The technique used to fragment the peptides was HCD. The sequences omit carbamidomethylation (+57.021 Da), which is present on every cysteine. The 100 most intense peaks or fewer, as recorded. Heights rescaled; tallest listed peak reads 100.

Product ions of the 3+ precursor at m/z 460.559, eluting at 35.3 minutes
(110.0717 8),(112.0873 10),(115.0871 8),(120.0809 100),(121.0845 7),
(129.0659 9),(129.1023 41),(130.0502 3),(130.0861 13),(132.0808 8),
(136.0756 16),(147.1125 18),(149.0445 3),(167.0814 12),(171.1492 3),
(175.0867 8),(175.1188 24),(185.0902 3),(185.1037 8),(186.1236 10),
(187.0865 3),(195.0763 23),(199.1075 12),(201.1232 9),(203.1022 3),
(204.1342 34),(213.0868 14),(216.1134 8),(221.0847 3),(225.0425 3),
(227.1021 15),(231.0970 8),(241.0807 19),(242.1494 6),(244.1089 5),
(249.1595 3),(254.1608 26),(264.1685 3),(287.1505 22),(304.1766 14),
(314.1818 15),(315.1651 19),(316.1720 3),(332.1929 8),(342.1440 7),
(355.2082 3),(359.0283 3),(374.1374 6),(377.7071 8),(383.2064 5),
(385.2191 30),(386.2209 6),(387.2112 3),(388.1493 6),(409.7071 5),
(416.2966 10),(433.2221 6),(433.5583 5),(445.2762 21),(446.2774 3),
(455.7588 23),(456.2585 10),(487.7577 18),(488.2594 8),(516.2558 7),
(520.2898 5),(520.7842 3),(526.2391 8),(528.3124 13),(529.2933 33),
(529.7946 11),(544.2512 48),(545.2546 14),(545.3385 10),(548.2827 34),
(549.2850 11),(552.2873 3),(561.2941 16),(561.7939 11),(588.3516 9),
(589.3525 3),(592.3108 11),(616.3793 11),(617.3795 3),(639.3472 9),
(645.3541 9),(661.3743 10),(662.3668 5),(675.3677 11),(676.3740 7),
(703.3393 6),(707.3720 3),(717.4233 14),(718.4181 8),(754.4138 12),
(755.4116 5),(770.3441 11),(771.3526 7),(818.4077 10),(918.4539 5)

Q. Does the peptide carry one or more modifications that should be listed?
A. Yes. To report: oxidation on M7.

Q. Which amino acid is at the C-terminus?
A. K, lysine.

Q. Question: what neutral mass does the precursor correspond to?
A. By the relation M = (m/z − 1.00728) × 3, M is 1378.655 Da.

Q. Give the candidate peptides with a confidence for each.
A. EEFRPEM[Oxidation]LQGK - almost certain, 99%

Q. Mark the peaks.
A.
mz,ion
112.0873,R-NH3 immonium
120.0809,F immonium
121.0845,F immonium iso1
129.1023,y1-H2O
130.0861,y1-NH3
147.1125,y1
186.1236,y2-H2O
204.1342,y2
231.0970,a2
241.0807,b2-H2O
314.1818,y3-H2O
315.1651,y3-NH3
316.1720,y3-NH3 iso1
332.1929,y3
374.1374,internal PEM[Oxidation]
377.7071,y7-CH4SO²⁺
383.2064,internal RPE
388.1493,b3-H2O
409.7071,y7²⁺
433.2221,internal EFR
445.2762,y4
446.2774,y4 iso1
455.7588,y8-CH4SO²⁺
456.2585,y8-CH4SO²⁺ iso1
487.7577,y8²⁺
488.2594,y8²⁺ iso1
528.3124,y5-CH4SO
529.2933,y9-CH4SO²⁺
529.7946,y9-CH4SO²⁺ iso1
544.2512,b4-H2O
545.2546,b4-H2O iso1
552.2873,y9-H2O²⁺
561.2941,y9²⁺
561.7939,y9²⁺ iso1
592.3108,y5
703.3393,y6-H2O
754.4138,y7-CH4SO
755.4116,y7-CH4SO iso1
770.3441,b6-H2O
771.3526,b6-H2O iso1
818.4077,y7